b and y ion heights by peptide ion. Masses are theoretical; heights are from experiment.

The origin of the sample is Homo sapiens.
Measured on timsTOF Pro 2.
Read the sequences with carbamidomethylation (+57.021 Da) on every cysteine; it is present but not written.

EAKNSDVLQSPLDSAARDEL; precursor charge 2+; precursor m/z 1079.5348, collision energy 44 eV
mz:603.310 height:62.70 ion:y5
mz:645.284 height:57.62 ion:b6
mz:761.379 height:16.94 ion:y7
mz:857.436 height:37.28 ion:b8
mz:1072.527 height:35.60 ion:b10
mz:1086.543 height:100.00 ion:y10
mz:1173.575 height:33.89 ion:y11
mz:1301.633 height:66.11 ion:y12

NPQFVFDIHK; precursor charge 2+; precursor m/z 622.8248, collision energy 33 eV
mz:284.172 height:44.43 ion:y2
mz:340.162 height:37.96 ion:b3
mz:397.256 height:25.00 ion:y3
mz:487.230 height:22.22 ion:b4
mz:512.283 height:100.00 ion:y4
mz:586.298 height:25.00 ion:b5
mz:659.351 height:67.58 ion:y5
mz:733.367 height:10.19 ion:b6
mz:758.420 height:27.78 ion:y6
mz:848.394 height:19.45 ion:b7
mz:905.488 height:20.37 ion:y7

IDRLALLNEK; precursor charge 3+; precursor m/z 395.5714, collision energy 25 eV
mz:276.155 height:61.82 ion:y2
mz:385.219 height:66.31 ion:b3
mz:390.198 height:40.45 ion:y3
mz:478.798 height:93.26 ion:y8^2
mz:498.303 height:29.22 ion:b4
mz:503.282 height:55.08 ion:y4
mz:536.311 height:33.72 ion:y9^2
mz:569.341 height:64.06 ion:b5
mz:616.366 height:29.22 ion:y5
mz:682.425 height:100.00 ion:b6
mz:687.404 height:14.61 ion:y6

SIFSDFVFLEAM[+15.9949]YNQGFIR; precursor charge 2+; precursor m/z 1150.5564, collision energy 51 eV
mz:288.203 height:45.75 ion:y2
mz:435.271 height:100.00 ion:y3
mz:492.293 height:18.64 ion:y4
mz:550.251 height:20.34 ion:b5
mz:620.352 height:84.77 ion:y5
mz:697.319 height:67.77 ion:b6
mz:734.394 height:45.75 ion:y6
mz:796.388 height:16.94 ion:b7
mz:897.458 height:91.50 ion:y7
mz:943.456 height:20.34 ion:b8
mz:1044.493 height:37.28 ion:y8
mz:1056.540 height:33.89 ion:b9
mz:1115.530 height:49.15 ion:y9
mz:1244.573 height:83.06 ion:y10
mz:1256.620 height:18.64 ion:b11
mz:1357.657 height:16.94 ion:y11
mz:1403.655 height:18.64 ion:b12
mz:1504.725 height:18.64 ion:y12
mz:1603.794 height:35.60 ion:y13

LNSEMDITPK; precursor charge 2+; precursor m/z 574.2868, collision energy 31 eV
mz:244.166 height:51.22 ion:y2
mz:315.166 height:14.64 ion:b3
mz:345.213 height:100.00 ion:y3
mz:444.209 height:52.44 ion:b4
mz:458.297 height:57.32 ion:y4
mz:573.324 height:89.01 ion:y5
mz:704.365 height:57.32 ion:y6
mz:833.407 height:48.78 ion:y7
mz:920.439 height:46.34 ion:y8
mz:1001.461 height:24.39 ion:b9
mz:1034.482 height:50.00 ion:y9

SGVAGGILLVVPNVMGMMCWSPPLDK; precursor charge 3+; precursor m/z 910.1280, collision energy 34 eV
mz:262.140 height:26.22 ion:y2
mz:472.277 height:65.04 ion:y4
mz:501.739 height:47.58 ion:y8^2
mz:567.260 height:24.27 ion:y9^2
mz:569.329 height:31.08 ion:y5
mz:656.361 height:9.71 ion:y6
mz:768.461 height:47.58 ion:b9
mz:842.441 height:11.65 ion:y7
mz:867.530 height:21.36 ion:b10
mz:881.893 height:100.00 ion:y15^2
mz:966.598 height:10.68 ion:b11
mz:1002.471 height:33.01 ion:y8
mz:1133.512 height:24.27 ion:y9
mz:1321.574 height:10.68 ion:y11
mz:1407.803 height:33.01 ion:b15

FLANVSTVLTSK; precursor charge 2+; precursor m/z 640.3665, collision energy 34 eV
mz:261.160 height:100.00 ion:b2
mz:332.197 height:52.64 ion:b3
mz:335.193 height:13.16 ion:y3
mz:446.240 height:55.27 ion:b4
mz:448.277 height:52.64 ion:y4
mz:545.308 height:13.16 ion:b5
mz:547.345 height:52.64 ion:y5
mz:648.393 height:68.41 ion:y6
mz:733.388 height:43.43 ion:b7
mz:735.425 height:57.91 ion:y7
mz:834.493 height:13.16 ion:y8
mz:948.536 height:75.00 ion:y9
mz:1019.573 height:34.20 ion:y10
mz:1133.620 height:30.27 ion:b11

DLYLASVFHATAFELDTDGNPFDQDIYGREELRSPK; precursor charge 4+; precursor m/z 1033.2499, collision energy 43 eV
mz:229.118 height:19.80 ion:b2
mz:392.182 height:100.00 ion:b3
mz:505.266 height:36.65 ion:b4
mz:576.303 height:82.18 ion:b5
mz:609.811 height:75.24 ion:b11^2
mz:617.831 height:77.25 ion:y10^2
mz:663.335 height:32.67 ion:b6
mz:674.373 height:42.58 ion:y11^2
mz:762.403 height:32.67 ion:b7
mz:783.385 height:46.53 ion:b14^2
mz:795.915 height:35.64 ion:y13^2
mz:839.927 height:40.60 ion:b15^2
mz:947.965 height:24.76 ion:b17^2
mz:975.489 height:42.58 ion:y16^2
mz:1032.511 height:64.36 ion:y17^2
mz:1033.989 height:46.53 ion:b19^2
mz:1061.022 height:21.78 ion:y18^2
mz:1117.568 height:29.71 ion:b10
mz:1118.535 height:10.89 ion:y19^2
mz:1169.059 height:26.73 ion:y20^2
mz:1218.615 height:36.65 ion:b11
mz:1226.572 height:10.89 ion:y21^2
mz:1283.114 height:40.60 ion:y22^2
mz:1289.652 height:11.88 ion:b12
mz:1347.636 height:55.47 ion:y23^2
mz:1421.170 height:34.64 ion:y24^2
mz:1436.721 height:9.90 ion:b13
mz:1542.731 height:11.88 ion:y27^2
mz:1565.763 height:12.87 ion:b14

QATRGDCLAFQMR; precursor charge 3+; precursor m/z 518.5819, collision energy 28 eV
mz:306.159 height:17.91 ion:y2
mz:315.154 height:100.00 ion:b6^2
mz:434.218 height:65.67 ion:y3
mz:581.286 height:37.30 ion:y4
mz:629.300 height:16.42 ion:b6
mz:652.324 height:100.00 ion:y5
mz:713.340 height:71.63 ion:y12^2
mz:789.331 height:38.79 ion:b7

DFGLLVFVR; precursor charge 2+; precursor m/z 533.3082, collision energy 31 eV
mz:263.103 height:36.77 ion:b2
mz:274.187 height:51.46 ion:y2
mz:320.124 height:85.30 ion:b3
mz:421.256 height:72.07 ion:y3
mz:520.324 height:82.37 ion:y4
mz:633.408 height:100.00 ion:y5
mz:746.492 height:48.54 ion:y6
mz:803.514 height:55.86 ion:y7

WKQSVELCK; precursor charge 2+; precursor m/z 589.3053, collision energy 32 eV
mz:307.143 height:98.10 ion:y2
mz:315.182 height:100.00 ion:b2
mz:420.228 height:46.14 ion:y3
mz:443.240 height:42.31 ion:b3
mz:648.339 height:44.24 ion:y5
mz:735.371 height:21.15 ion:y6
mz:863.429 height:61.52 ion:y7

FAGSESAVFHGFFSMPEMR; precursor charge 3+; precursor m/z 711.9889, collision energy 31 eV
mz:219.113 height:16.43 ion:b2
mz:276.134 height:53.56 ion:b3
mz:306.159 height:17.86 ion:y2
mz:363.166 height:27.86 ion:b4
mz:449.202 height:7.86 ion:y7^2
mz:492.209 height:28.56 ion:b5
mz:517.241 height:25.71 ion:b10^2
mz:532.255 height:25.00 ion:y4
mz:619.776 height:49.29 ion:y10^2
mz:663.295 height:18.57 ion:y5
mz:693.310 height:55.71 ion:y11^2
mz:736.336 height:34.28 ion:b14^2
mz:742.844 height:9.28 ion:y12^2
mz:749.346 height:24.28 ion:b8
mz:750.327 height:18.57 ion:y6
mz:778.363 height:20.72 ion:y13^2
mz:821.879 height:18.57 ion:y14^2
mz:886.400 height:43.58 ion:y15^2
mz:897.396 height:8.57 ion:y7
mz:929.916 height:17.86 ion:y16^2
mz:958.427 height:100.00 ion:y17^2
mz:993.945 height:28.56 ion:y18^2
mz:1044.464 height:7.86 ion:y8
mz:1090.495 height:7.14 ion:b11
mz:1101.486 height:31.42 ion:y9
mz:1237.564 height:15.00 ion:b12
mz:1238.545 height:7.14 ion:y10
mz:1384.632 height:14.28 ion:b13
mz:1385.613 height:22.14 ion:y11

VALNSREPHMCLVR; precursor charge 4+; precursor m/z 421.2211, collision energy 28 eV
mz:408.204 height:88.87 ion:y6^2
mz:547.302 height:77.78 ion:y4
mz:642.819 height:29.64 ion:y10^2
mz:678.343 height:65.43 ion:y5
mz:699.840 height:100.00 ion:y11^2

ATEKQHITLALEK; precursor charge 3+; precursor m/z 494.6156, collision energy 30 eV
mz:276.155 height:65.23 ion:y2
mz:348.177 height:26.10 ion:b6^2
mz:389.239 height:10.87 ion:y3
mz:404.719 height:95.65 ion:b7^2
mz:455.243 height:43.48 ion:b8^2
mz:460.277 height:22.83 ion:y4
mz:558.288 height:59.77 ion:b5
mz:573.361 height:22.83 ion:y5
mz:668.367 height:27.17 ion:b12^2
mz:674.408 height:100.00 ion:y6
mz:695.347 height:44.56 ion:b6
mz:787.492 height:51.07 ion:y7
mz:1022.563 height:26.10 ion:b9